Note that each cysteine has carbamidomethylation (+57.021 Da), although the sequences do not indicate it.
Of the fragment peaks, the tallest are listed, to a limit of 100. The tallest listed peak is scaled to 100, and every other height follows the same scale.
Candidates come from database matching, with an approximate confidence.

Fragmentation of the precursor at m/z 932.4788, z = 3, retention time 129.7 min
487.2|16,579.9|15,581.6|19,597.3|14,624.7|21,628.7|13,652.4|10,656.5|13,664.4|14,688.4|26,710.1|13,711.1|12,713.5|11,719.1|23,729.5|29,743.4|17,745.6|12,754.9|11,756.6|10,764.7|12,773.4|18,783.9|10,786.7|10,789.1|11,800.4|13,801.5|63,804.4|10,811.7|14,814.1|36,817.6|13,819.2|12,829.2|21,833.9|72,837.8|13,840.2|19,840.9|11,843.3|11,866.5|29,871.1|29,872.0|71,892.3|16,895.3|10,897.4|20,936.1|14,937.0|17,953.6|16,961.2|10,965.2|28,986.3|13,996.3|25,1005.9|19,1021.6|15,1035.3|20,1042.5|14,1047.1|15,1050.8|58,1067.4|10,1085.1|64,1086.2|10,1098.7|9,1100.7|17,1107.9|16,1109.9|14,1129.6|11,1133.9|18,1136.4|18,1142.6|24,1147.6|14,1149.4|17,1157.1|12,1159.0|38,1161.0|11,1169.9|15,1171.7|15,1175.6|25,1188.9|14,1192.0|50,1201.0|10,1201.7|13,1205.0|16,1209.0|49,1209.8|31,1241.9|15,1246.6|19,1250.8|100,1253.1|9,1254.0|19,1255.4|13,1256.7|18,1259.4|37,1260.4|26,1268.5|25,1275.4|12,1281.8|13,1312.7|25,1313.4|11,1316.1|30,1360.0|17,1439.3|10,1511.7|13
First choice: DAQVVDVPHLTAPIGINEGENFVTIF
Confidence in the match: 99%
Also possible: none
Formula: C127H195N31O40; Mass error: -1.1 ppm; Intensity explained: 15%; Bonds covered: 9 of 25; Measured neutral mass: 2794.415 Da
Peak identities: y19++ (1035.3); y22++ +VDV (1192.0); b11+ (1175.6); b12+ +A (1246.6); b16++ (814.1); b17++ +N (871.1); b22++ (1159.0); b23++ +V (1209.0); b24++ +T (1259.4)

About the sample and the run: The analysed material came from Schizosaccharomyces pombe OY26. Sample details: strain: oy26; material: whole cell lysate; extract: in-gel digest with AspN. Peptides were produced with Asp-N as the protease. For these measurements the instrument was LTQ Orbitrap Elite and fragmentation was done by CID. MS2 resolution: low (0.5 m/z tolerance).